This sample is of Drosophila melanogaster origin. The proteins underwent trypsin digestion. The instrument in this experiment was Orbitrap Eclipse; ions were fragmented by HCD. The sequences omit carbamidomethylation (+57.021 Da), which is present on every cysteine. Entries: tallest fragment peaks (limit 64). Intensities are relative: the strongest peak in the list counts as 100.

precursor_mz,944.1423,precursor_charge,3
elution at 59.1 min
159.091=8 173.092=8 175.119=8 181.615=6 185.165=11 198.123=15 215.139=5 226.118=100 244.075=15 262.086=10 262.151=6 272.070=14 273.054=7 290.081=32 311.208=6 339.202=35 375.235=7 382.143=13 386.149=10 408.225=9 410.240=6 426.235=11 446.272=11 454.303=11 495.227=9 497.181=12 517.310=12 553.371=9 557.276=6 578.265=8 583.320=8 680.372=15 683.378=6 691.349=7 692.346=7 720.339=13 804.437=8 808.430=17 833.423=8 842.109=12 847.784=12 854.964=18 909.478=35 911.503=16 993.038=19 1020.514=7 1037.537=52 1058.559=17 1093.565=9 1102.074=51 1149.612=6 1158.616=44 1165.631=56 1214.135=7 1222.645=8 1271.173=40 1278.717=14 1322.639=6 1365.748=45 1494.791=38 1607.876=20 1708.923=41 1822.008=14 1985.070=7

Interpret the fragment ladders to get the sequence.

The 3+ precursor ion, m/z 944.1423, has neutral mass 2829.405 Da.

The y ions, taken from the C-terminus, build up from water plus a proton (19.018):
y1 175.119: +156.101 = R
y2 262.151: +87.032 = S
y3 375.235: +113.084 = L/I
y4 446.272: +71.037 = A
y5 517.310: +71.038 = A
y6 680.372: +163.062 = Y
y7 808.430: +128.058 = Q
y8 909.478: +101.048 = T
y9 1037.537: +128.059 = Q
y10 1165.631: +128.094 = K
y11 1278.717: +113.086 = L/I
y12 1365.748: +87.031 = S
y13 1494.791: +129.043 = E
y14 1607.876: +113.085 = L/I
y15 1708.923: +101.047 = T
y16 1822.008: +113.085 = L/I
y17 1985.070: +163.062 = Y
Spacing between the final y ion and MH+: 845.34 = a gap of unknown composition

Reading, N- to C-terminus: [gap 845.34]YLTLESLKQTQYAALSR (unresolved stretches are given as masses). Read L as L or I.

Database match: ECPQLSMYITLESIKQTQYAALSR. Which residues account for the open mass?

EC[Carbamidomethyl]PQLSM weighs 845.341, for the gap of 845.34.
Whole peptide: calculated 2829.404 Da, measured 2829.405.

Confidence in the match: 0.99
Interpreted peaks: 175.119 is y(1), 198.123 is int(PQ-28), 215.139 is int(IT), 226.118 is int(PQ), 262.086 is a(2), 262.151 is y(2), 272.070 is b(2)-18, 290.081 is b(2), 339.202 is int(PQL), 375.235 is y(3), 382.143 is int(SMY), 386.149 is int(CPQ), 426.235 is int(PQLS), 446.272 is y(4), 495.227 is int(LSMY), 497.181 is b(4)-18, 517.310 is y(5), 557.276 is int(PQLSM), 583.320 is y(10)^2, 680.372 is y(6), 683.378 is y(12)^2, 720.339 is int(PQLSMY), 804.437 is y(14)^2, 808.430 is y(7), 847.784 is y(22)^3, 854.964 is y(15)^2, 909.478 is y(8), 911.503 is y(16)^2, 993.038 is y(17)^2, 1020.514 is y(9)-17, 1037.537 is y(9), 1058.559 is y(18)^2, 1093.565 is y(19)-17^2, 1102.074 is y(19)^2, 1149.612 is y(20)-18^2, 1158.616 is y(20)^2, 1165.631 is y(10), 1214.135 is y(21)-17^2, 1222.645 is y(21)^2, 1271.173 is y(22)^2, 1278.717 is y(11), 1365.748 is y(12), 1494.791 is y(13), 1607.876 is y(14), 1708.923 is y(15), 1822.008 is y(16), 1985.070 is y(17)